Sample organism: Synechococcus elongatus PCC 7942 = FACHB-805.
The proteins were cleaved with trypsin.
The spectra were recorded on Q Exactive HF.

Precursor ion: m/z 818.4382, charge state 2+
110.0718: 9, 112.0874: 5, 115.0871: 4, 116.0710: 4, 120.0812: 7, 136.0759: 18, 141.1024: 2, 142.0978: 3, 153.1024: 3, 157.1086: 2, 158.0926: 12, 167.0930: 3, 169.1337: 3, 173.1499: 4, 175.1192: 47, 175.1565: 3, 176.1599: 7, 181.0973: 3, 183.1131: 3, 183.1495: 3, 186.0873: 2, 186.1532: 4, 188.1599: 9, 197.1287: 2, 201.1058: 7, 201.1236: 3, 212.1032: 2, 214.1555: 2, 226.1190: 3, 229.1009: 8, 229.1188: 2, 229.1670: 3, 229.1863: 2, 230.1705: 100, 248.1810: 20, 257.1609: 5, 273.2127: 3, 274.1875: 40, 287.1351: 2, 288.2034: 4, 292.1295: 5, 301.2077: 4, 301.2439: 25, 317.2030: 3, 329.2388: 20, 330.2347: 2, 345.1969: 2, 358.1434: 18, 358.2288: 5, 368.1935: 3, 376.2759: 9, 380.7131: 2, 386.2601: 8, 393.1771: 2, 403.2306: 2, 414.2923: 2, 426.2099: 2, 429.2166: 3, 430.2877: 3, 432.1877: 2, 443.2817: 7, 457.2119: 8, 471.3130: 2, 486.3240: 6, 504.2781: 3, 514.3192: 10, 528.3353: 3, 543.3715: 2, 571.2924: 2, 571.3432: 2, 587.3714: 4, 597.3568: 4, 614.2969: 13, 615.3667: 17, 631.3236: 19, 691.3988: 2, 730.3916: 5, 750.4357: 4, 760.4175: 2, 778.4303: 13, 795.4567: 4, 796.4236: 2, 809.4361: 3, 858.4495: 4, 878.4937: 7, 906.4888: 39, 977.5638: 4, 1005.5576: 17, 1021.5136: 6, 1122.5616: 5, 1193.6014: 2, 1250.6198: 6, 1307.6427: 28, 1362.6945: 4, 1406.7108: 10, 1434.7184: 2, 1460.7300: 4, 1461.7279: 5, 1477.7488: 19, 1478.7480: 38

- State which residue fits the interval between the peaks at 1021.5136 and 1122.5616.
  It works out to 101.0480, which fits threonine (T) (residue mass 101.0477).

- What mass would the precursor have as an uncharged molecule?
  It is 1634.862 Da, since (m/z − 1.00728) × 2 gives that value.

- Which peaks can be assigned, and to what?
  175.12	y1+
274.19	y2+
403.23	y3+
631.32	y5+
730.39	y6+
858.45	y7+
1021.51	y8+
1122.56	y9+
1193.60	y10+
1250.62	y11+
1307.64	y12+
329.24	b1+
386.26	b2+
443.28	b3+
514.32	b4+
615.37	b5+
778.43	b6+
906.49	b7+
1005.56	b8+
1362.69	b11+
157.11	y1-H2O+
158.09	y1-NH3+
257.16	y2-NH3+
614.30	y5-NH3+
597.36	b5-H2O+
760.42	b6-H2O+
301.24	a1+
486.32	a4+
587.37	a5+
750.44	a6+
878.49	a7+
977.56	a8+
809.44	p-H2O++
169.13	int VP-CO
186.09	int GGA
197.13	int VP
201.11	int PM-CO
201.12	int EV-CO
229.10	int PM
229.12	int EV
287.14	int GGAT
292.13	int YQ
358.14	int PME
393.18	int TYQ
457.21	int VPME
112.09	imm. R-NH3
136.08	imm. Y
230.17	tag ion

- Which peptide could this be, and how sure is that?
  (+229.16)-VGGATYQVPMEVR
Probability correct: 99%
Not ruled out: none found

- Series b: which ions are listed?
  b1, b2, b3, b4, b5, b6, b7, b8 and b11.

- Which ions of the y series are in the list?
  y1, y2, y3, y5, y6, y7, y8, y9, y10, y11 and y12.

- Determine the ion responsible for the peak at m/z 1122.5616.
  m/z 1122.5616 corresponds to y9+, i.e. the last 9 residues (TYQVPMEVR), charge 1+.